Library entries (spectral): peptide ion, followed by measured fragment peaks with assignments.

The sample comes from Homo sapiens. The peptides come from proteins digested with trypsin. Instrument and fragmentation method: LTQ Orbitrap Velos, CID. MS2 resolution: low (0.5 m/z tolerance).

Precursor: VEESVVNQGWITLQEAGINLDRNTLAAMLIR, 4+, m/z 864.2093
403.32; 123 / 526.26; 92 = b5-H2O / 532.39; 162 = y4 / 544.26; 157 = b5 / 603.37; 362 = y5 /
604.54; 129 = y5 M+1 / 643.38; 141 = b6 / 665.15; 93 / 674.40; 999 = y6 / 675.44; 330 = y6 M+1 /
676.51; 115 / 751.23; 144 / 787.54; 121 = y7 / 807.64; 87 = y14^2 / 827.77; 88 /
836.23; 416 = y15^2 / 837.23; 198 / 846.67; 91 / 875.34; 113 / 884.15; 915 /
885.05; 150 / 890.09; 594 / 890.91; 110 / 921.77; 727 / 922.56; 241 /
927.67; 204 / 928.33; 83 / 932.08; 141 / 935.82; 96 / 936.83; 156 /
937.91; 165 / 938.67; 112 / 945.84; 138 / 951.66; 924 / 952.46; 83 /
965.20; 199 / 971.23; 352 = y26^3 / 975.27; 512 / 976.00; 104 / 991.44; 188 /
992.34; 91 / 1000.33; 339 = y18^2 / 1001.10; 123 / 1001.74; 89 / 1018.77; 152 /
1019.59; 88 / 1056.41; 302 = y19^2 / 1057.27; 215 / 1063.25; 98 / 1076.61; 83 /
1094.27; 116 / 1098.47; 99 / 1107.54; 245 / 1110.57; 113 = b10-H2O / 1154.79; 78 = y21-H2O^2 /
1163.98; 151 = y21^2 / 1164.88; 91 / 1324.94; 196 / 1325.89; 298 / 1328.82; 114 /
1329.69; 95 / 1334.51; 152 = b24^2 / 1455.77; 170 = b13 or y26^2 / 1456.82; 115
Certainty: 99%

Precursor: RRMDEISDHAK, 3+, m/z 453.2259
147.32; 72 = y1 / 175.30; 104 / 209.30; 89 / 226.33; 79 / 234.32; 76 /
244.35; 87 / 280.44; 470 = b4^2 / 310.37; 76 / 322.38; 220 / 323.69; 307 /
324.46; 92 / 339.35; 96 / 344.89; 102 = b5^2 / 355.36; 153 = y3 / 362.66; 108 /
368.66; 124 / 371.72; 161 / 374.98; 230 / 381.36; 252 / 395.52; 144 /
401.55; 72 / 403.49; 82 / 404.69; 146 / 410.70; 150 / 417.34; 114 /
426.45; 100 / 431.57; 89 / 434.49; 209 / 435.52; 498 / 436.36; 249 /
437.39; 118 / 441.63; 484 / 442.47; 121 / 443.60; 301 / 444.45; 234 /
493.52; 74 / 500.71; 100 / 502.44; 999 = b8^2 / 503.37; 182 / 509.65; 74 /
549.40; 81 / 551.91; 234 / 552.97; 222 / 557.12; 73 = y5 / 559.19; 93 = b4 /
561.66; 165 / 562.47; 147 / 567.45; 226 / 570.88; 418 = b9^2 / 571.91; 90 /
583.31; 232 / 584.35; 97 / 588.84; 78 / 589.53; 138 / 592.50; 89 /
597.46; 140 / 598.40; 86 / 601.43; 105 = y10^2 / 606.47; 467 = b10^2 / 607.37; 162 /
615.89; 719 / 616.87; 83 / 678.32; 94 / 713.34; 80
Certainty: 99%